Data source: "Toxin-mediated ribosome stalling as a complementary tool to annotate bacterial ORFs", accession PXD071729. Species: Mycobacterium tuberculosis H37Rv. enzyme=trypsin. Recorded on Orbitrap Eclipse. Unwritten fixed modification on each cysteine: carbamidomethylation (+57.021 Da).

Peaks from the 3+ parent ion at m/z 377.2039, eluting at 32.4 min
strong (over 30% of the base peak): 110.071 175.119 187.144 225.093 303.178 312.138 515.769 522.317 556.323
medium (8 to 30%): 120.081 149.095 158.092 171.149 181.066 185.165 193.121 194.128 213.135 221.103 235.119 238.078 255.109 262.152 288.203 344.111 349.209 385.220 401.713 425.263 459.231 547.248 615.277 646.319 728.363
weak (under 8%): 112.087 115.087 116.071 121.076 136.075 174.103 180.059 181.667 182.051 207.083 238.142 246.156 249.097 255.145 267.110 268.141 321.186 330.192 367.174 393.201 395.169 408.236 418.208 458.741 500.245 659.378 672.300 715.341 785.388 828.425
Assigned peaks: y1 (175.119), y2 (246.156), y3 (303.178), y4 (418.208), y5 (547.248), y6 (646.319), y7^2+ (401.713), y8^2+ (459.231), y9^2+ (515.769), y1-NH3 (158.092), y7-NH3 (785.388), y7-NH3^2+ (393.201), a2 (185.165), int(LDR) (385.220), int(DRVE) (500.245), Imm-R-NH3 (112.087)
Candidate: VLDRVEDGAR
Est. probability: 99%
Could also be: none
Modifications: none | Molecular formula: C46H80N16O17 | Share of listed intensity explained: 30% | Bond coverage: 9 of 9 | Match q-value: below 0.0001 | Order not fixed by the main ion series: none